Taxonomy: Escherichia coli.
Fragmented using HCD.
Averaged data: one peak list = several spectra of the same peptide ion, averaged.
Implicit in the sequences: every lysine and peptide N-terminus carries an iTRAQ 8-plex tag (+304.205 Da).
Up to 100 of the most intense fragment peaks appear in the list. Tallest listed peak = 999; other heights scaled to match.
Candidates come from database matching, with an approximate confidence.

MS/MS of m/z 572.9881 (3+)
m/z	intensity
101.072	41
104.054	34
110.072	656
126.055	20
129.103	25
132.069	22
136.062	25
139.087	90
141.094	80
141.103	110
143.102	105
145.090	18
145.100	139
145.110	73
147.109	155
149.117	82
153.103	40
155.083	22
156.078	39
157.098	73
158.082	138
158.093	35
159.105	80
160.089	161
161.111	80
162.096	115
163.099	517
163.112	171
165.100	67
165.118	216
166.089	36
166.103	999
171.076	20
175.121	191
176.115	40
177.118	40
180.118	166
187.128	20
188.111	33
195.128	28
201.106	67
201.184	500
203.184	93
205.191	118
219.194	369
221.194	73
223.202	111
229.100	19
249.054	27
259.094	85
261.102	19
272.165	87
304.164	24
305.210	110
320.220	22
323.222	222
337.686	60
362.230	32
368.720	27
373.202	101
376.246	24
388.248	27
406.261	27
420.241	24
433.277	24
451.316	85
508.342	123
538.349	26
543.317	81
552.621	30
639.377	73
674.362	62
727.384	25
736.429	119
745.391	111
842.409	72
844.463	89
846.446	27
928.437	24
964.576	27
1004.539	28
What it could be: {"THMAVHPMGK": "99%"}
Share of listed intensity explained: 23%; Cleavages seen: 9 of 9; Source protein: Ribosomal large subunit pseudouridine synthase D (rluD, P33643); Protein positions: 197-206; Taxon: Escherichia coli; Order not shown by the fragments: none
Peaks accounted for:
Imm-M 104.054
Imm-H 110.072
b2(2+) 272.165
whole tag 305.210
b3(2+) 337.686
y4(2+) 368.720
b4(2+) 373.202
b1 406.261
y1 451.316
y2 508.342
b2 543.317
y3 639.377
b3 674.362
b4-H2O 727.384
y4 736.429
b4 745.391
b5 844.463